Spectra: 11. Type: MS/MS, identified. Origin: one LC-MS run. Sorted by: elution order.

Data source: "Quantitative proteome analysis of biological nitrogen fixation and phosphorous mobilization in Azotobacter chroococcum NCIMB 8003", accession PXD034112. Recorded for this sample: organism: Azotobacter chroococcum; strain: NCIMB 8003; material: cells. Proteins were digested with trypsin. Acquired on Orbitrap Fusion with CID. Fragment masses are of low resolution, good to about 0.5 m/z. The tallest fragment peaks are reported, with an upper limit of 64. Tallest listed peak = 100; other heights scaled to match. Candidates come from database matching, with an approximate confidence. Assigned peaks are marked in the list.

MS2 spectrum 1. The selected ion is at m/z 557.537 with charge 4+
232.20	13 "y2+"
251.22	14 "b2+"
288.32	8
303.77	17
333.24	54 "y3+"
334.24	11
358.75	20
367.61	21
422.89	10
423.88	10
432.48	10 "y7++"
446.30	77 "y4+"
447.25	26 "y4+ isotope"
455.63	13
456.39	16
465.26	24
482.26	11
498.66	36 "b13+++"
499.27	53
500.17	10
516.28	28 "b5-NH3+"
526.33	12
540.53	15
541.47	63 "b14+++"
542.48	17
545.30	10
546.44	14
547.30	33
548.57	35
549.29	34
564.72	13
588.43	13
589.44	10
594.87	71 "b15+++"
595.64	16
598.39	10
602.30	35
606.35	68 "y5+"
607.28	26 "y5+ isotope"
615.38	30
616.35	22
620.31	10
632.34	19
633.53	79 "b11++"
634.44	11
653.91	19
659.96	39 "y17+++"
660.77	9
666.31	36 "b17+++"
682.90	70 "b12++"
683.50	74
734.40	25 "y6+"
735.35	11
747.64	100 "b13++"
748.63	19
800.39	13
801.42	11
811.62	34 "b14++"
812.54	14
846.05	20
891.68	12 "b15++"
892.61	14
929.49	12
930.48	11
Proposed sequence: LHPGQKPEQSYVEQC(+57.02)LTGR
Chance of being right: 0.99
Intensity explained: 52%
Neutral mass: 2226.119 Da
Order not shown by the fragments: L1-H2, P3-Y11, G18-R19

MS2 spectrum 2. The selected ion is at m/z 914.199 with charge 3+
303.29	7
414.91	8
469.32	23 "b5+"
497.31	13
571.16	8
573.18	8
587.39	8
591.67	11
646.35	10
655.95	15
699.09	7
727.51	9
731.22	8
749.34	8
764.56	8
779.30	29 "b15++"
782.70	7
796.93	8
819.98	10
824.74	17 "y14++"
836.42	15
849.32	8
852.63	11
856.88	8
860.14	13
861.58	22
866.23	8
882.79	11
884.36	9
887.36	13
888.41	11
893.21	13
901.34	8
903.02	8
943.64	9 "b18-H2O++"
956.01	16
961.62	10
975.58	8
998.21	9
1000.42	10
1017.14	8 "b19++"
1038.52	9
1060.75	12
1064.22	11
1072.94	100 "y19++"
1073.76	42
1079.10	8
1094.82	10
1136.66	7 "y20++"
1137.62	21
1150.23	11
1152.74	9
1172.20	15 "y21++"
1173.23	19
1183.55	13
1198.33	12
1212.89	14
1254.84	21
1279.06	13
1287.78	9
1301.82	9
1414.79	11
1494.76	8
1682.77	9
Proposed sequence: GQVLAKPGTIKPHTKFEAEVYVLSK
Chance of being right: 0.90
Intensity explained: 25%
Neutral mass: 2739.575 Da
Order not shown by the fragments: G1-L4, P7-K11, P12-K15, F16-E19, V20-K25

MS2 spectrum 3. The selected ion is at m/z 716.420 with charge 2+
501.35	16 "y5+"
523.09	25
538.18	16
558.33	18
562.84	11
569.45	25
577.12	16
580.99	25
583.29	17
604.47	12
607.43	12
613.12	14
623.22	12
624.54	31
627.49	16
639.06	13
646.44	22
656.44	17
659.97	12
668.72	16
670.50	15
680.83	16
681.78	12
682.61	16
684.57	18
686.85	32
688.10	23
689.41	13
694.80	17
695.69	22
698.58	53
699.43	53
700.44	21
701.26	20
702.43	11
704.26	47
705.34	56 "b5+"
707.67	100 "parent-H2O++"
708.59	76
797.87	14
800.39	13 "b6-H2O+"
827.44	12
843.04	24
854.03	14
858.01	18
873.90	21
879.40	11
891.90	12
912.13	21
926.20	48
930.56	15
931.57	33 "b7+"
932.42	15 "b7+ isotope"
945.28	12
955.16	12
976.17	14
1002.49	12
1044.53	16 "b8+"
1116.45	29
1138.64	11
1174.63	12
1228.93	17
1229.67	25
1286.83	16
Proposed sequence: QRYC(+57.02)PLLIAIGK
Chance of being right: 0.90
Intensity explained: 18%
Neutral mass: 1430.825 Da
Order not shown by the fragments: Q1-P5, A9-K12

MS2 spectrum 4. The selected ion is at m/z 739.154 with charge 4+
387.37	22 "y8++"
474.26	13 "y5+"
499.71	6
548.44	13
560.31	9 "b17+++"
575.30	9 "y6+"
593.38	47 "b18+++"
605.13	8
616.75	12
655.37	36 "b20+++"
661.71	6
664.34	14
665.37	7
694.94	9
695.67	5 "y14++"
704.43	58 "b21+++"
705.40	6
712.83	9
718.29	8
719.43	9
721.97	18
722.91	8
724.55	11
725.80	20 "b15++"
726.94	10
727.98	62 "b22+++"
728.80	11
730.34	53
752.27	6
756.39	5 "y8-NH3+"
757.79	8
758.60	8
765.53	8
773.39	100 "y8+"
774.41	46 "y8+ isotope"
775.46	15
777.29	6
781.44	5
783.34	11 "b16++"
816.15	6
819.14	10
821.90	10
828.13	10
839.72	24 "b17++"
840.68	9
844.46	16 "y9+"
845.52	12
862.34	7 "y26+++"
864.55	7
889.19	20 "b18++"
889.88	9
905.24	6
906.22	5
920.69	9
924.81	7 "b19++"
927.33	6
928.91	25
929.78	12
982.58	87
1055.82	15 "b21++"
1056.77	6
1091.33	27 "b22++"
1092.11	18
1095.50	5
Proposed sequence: VRGGATVKPVEAGNIDLVADFAPTTGQGGR
Chance of being right: 0.90
Intensity explained: 51%
Neutral mass: 2952.587 Da
Order not shown by the fragments: V1-G4, A5-I15, P23-T24, G26-R30

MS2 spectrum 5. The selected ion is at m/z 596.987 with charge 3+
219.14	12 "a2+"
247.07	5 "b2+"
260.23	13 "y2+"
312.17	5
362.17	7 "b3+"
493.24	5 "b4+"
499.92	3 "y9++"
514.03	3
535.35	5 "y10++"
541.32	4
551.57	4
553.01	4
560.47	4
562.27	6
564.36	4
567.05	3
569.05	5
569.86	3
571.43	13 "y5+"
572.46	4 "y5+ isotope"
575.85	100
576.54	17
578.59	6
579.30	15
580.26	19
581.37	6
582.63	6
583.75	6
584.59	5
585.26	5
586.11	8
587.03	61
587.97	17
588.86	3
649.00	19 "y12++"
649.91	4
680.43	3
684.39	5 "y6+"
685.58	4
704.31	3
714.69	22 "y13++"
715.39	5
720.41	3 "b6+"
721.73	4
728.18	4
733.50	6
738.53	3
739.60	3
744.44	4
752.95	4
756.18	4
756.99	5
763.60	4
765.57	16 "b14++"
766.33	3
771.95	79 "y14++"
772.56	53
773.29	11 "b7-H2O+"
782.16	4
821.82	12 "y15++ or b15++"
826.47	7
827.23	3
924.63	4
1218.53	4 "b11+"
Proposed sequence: M(+15.99)VDMLNAGEKLPVDLK
Chance of being right: 0.99
Intensity explained: 34%
Neutral mass: 1787.939 Da
Order not shown by the fragments: M1-V2, L5-N6, G8-K10, P12-D14, L15-K16

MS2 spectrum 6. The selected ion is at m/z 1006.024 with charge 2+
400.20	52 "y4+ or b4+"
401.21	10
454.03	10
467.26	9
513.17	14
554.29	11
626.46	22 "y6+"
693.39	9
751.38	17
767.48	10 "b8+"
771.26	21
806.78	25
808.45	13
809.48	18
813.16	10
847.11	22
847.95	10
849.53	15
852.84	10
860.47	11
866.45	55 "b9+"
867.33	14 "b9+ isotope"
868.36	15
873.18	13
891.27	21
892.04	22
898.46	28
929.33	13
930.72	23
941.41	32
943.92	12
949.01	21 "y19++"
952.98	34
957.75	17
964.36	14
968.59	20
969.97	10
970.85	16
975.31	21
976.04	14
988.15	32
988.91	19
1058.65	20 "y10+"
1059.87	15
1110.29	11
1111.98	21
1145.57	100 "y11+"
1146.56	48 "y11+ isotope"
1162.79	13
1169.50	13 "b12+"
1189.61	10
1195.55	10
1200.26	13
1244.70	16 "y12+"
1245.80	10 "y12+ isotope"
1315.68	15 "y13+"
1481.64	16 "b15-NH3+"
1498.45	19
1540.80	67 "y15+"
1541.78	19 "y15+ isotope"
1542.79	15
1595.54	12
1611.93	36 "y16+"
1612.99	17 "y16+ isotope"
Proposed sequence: NVADAPQAVSESSELLGPAR
Chance of being right: 0.99
Intensity explained: 42%
Neutral mass: 2010.033 Da
Order not shown by the fragments: V2-D4, P6-Q7, E11-S12, S13-E14, L15-R20

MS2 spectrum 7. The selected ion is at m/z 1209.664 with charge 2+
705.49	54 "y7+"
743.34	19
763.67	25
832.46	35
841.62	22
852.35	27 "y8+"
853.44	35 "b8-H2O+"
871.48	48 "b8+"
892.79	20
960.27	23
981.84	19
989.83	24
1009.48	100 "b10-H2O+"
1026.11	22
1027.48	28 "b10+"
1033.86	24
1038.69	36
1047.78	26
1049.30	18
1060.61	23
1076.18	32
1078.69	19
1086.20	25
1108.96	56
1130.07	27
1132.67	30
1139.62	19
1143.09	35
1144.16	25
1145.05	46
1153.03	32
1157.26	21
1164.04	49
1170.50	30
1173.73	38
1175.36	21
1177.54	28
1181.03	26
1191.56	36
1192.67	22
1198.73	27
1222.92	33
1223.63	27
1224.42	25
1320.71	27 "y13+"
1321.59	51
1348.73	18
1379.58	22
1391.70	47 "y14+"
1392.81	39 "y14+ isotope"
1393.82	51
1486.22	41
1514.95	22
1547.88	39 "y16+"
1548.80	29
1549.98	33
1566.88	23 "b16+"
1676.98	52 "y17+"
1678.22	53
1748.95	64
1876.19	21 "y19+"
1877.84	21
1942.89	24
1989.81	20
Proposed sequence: TEQALKAEGVAVNVGVFPFAASGR
Chance of being right: 0.90
Intensity explained: 26%
Neutral mass: 2417.313 Da
Order not shown by the fragments: T1-L5, K6-A7, G9-V10, V12-V16, P18-R24

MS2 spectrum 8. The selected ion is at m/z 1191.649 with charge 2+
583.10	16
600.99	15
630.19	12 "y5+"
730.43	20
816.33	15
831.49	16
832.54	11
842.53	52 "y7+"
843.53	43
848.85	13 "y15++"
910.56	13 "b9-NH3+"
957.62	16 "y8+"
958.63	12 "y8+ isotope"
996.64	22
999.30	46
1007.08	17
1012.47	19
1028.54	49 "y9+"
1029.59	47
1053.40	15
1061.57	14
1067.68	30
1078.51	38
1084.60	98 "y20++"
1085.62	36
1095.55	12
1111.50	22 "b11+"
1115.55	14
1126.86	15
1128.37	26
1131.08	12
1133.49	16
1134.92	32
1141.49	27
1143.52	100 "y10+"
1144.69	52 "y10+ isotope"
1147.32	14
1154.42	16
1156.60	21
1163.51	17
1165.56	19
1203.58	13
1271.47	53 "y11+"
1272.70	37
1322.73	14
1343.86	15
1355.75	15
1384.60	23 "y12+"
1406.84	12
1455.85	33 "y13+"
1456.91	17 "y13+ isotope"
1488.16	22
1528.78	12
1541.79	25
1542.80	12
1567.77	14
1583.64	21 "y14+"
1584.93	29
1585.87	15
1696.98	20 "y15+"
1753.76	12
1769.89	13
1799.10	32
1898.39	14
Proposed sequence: VDGDVVTLQALKDADLVNQNVR
Chance of being right: 0.99
Intensity explained: 38%
Neutral mass: 2381.283 Da
Order not shown by the fragments: V1-D2, G3-T7, L16-V17, N18-R22

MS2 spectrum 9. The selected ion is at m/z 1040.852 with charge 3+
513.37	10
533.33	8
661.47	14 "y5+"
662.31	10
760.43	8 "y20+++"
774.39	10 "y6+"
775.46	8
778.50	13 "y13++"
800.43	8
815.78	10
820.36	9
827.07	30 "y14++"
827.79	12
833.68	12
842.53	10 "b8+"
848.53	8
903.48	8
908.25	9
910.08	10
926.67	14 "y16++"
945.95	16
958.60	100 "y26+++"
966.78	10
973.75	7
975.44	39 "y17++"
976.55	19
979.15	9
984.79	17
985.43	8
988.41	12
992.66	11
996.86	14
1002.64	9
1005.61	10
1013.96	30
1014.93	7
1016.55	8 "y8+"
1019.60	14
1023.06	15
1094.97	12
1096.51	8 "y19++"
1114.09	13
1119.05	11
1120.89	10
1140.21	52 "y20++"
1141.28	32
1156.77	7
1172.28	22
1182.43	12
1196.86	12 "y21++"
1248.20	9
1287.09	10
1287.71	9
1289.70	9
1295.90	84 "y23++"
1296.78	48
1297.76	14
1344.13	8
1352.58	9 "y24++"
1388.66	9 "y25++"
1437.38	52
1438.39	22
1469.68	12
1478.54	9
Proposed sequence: M(+15.99)TPANPTLSNEPQAPHAESDELLPEIFR
Chance of being right: 0.90
Intensity explained: 39%
Neutral mass: 3119.534 Da
Order not shown by the fragments: M1-T2, P6-T7, N10-E11, Q13-A14, H16-D20, E21-L22, P24-R28

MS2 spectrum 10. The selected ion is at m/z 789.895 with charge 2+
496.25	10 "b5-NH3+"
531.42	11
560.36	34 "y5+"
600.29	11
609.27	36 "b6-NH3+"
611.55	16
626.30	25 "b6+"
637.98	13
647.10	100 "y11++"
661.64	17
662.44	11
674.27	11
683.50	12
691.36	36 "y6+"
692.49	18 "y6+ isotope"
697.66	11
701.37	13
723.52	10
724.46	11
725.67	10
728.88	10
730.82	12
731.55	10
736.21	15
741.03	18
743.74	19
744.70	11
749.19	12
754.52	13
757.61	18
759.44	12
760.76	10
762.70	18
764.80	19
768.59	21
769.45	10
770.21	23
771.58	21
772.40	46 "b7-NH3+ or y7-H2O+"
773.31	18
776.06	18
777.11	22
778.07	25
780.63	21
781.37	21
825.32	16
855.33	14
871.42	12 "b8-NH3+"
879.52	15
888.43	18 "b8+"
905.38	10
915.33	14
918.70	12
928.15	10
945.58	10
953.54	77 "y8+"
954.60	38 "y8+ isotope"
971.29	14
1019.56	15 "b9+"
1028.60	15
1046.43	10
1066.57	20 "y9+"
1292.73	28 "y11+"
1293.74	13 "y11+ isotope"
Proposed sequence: DGNPEIYVMNLASR
Chance of being right: 0.90
Intensity explained: 43%
Neutral mass: 1577.775 Da
Order not shown by the fragments: D1-N3, P4-E5, Y7-V8, N10-R14

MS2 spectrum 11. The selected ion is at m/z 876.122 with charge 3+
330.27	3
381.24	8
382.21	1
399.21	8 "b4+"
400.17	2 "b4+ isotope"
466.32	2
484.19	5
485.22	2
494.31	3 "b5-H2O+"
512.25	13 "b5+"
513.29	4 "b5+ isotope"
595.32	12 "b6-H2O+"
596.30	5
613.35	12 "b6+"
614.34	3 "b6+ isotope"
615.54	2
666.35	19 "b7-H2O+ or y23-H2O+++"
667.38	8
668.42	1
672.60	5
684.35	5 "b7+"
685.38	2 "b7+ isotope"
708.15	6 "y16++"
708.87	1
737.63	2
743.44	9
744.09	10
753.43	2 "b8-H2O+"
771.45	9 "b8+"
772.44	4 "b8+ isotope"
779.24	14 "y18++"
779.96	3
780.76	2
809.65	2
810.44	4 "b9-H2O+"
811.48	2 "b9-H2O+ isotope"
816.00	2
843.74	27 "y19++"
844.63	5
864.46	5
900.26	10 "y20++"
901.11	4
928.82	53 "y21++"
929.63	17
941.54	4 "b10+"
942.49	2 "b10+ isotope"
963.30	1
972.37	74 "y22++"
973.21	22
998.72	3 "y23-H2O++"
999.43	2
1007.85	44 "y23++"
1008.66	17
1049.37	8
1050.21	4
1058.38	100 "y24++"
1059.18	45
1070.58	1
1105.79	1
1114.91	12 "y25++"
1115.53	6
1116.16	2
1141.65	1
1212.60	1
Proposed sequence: (-17.03)-QASEITASGIEAAANAAGQAAAQAASGKK
Chance of being right: 0.90
Intensity explained: 68%
Neutral mass: 2625.344 Da
Order not shown by the fragments: Q1-E4, A14-K29